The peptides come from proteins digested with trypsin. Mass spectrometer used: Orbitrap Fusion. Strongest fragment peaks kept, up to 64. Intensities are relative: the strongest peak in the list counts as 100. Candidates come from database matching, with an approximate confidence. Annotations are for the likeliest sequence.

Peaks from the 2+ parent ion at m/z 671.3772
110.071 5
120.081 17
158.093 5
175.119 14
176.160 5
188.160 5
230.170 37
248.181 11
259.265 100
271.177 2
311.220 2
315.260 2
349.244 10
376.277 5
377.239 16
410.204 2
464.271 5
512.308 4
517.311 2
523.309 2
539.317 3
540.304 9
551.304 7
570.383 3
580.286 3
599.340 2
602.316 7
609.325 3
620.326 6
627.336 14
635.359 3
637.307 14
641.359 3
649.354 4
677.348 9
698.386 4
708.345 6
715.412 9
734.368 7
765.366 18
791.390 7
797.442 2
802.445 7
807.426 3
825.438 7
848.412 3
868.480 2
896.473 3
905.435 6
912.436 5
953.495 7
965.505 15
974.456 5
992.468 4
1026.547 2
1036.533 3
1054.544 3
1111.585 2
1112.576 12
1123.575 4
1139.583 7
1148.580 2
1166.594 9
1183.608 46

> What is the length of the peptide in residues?
The peptide is 10 residues long.

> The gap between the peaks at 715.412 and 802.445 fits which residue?
Gap: 87.033 | Match: serine (S) | Residue mass: 87.032

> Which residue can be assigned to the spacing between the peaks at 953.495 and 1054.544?
Here the gap is 101.049, a match for threonine (T) with its residue mass of 101.048.

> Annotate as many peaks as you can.
tag ion 230.17
F immonium 120.08
b1 377.24
y9 965.51
y1 175.12
b3 627.34
a1 349.24
b2 540.30
y7 715.41
b7 953.50
y8 802.45
b5 825.44
y1-NH3 158.09
a2 512.31
y7-NH3 698.39
b8 1054.54
b6 896.47
b5-H2O 807.43
b3-H2O 609.33
b8-H2O 1036.53
y2-NH3 271.18
a3 599.34
a8 1026.55
y5 517.31
a5 797.44
a6 868.48

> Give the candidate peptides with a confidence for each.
{"[TMT6plex]-FYSPTAGTIR": "90%"}

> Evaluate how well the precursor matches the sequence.
Since the calculated m/z is 671.3718, the error works out to +8.0 ppm.